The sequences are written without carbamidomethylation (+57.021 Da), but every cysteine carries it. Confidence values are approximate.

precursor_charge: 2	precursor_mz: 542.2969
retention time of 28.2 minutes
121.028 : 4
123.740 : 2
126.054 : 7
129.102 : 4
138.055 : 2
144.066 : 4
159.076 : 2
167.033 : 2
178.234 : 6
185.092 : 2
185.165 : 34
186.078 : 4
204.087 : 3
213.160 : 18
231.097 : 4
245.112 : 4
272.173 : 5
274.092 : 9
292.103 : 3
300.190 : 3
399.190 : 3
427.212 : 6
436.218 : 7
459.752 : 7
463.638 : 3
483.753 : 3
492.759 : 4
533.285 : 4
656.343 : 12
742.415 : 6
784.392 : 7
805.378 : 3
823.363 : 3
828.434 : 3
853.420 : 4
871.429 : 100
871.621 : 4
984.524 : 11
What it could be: {"VLSQTRGPPE": "secure"}
Mods: none
Molecular formula: C46H78N14O16
Calculated monoisotopic mass: 1082.5720 Da
Mass error: +6.7 ppm
Share of listed intensity explained: 73%
Bond coverage: 7 of 9
Neutral mass: 1082.579 Da
What each peak is:
y2: 245.112
y4: 399.190
y6: 656.343
y7: 784.392
y8: 871.429
y8^2: 436.218
y9: 984.524
y9^2: 492.759
b2: 213.160
b3: 300.190
b7: 742.415
y8-H2O: 853.420
y8-H2O^2: 427.212
y9-H2O^2: 483.753
a2: 185.165
precursor-H2O^2: 533.285

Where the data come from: Digestion enzyme: trypsin. Fragmentation was carried out by HCD, with Orbitrap Fusion Lumos as the instrument.